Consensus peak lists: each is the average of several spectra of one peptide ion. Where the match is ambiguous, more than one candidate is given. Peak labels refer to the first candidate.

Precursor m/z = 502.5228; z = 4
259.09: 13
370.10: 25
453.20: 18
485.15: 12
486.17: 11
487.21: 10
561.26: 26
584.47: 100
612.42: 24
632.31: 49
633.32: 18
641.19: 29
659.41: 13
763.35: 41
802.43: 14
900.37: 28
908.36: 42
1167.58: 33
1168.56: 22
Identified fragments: 561.26 = y5, 584.47 = y11²⁺, 612.42 = y18-H2O³⁺, 632.31 = y6, 633.32 = y6 iso1, 763.35 = y7, 900.37 = y8, 1167.58 = y11, 1168.56 = y11 iso1
Proposed peptides:
- GPSATQIGKPAVHMASVDLK (fairly confident)
Formula: C87H147N25O27S
Intensity explained: 65%

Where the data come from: The sample analysed here came from Zea mays. Tandem mass spectra were obtained by HCD. Expect fragment mass errors of up to 0.5 m/z.